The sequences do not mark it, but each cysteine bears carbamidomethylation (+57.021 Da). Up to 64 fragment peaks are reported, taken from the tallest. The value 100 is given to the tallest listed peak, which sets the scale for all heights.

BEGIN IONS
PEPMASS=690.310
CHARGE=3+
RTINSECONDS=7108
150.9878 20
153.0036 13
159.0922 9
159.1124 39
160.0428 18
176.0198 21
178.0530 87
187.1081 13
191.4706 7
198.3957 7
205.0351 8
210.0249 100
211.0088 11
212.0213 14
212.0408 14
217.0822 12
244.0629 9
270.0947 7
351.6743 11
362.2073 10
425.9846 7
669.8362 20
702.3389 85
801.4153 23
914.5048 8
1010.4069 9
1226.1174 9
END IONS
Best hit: GSDDFSDLSACIVPNESAGK, 0.60
Neutral mass: 2067.908 Da
Marked peaks: y4 362.2073, y7 +PNE 702.3389, y7++ 351.6743, y8 +V 801.4153, y9 +I 914.5048, y2-NH3 187.1081

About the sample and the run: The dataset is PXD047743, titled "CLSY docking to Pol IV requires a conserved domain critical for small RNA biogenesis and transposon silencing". The sample comes from Arabidopsis thaliana. Immunoprecipitation and mass spectrometry of Pol IV complexes from Arabidopsis flowers. NRPD1-3xFLAG variants (wild type, CYC to AAA, YPMF to AAAA) were expressed in nrpd1-3 mutants to test association with CLSY proteins. Non-transgenic wild type controls were used for CLSY IPs. Recorded for this sample: material: flowers, immunoprecipitated. The protease here was trypsin. Source instrument: Q Exactive.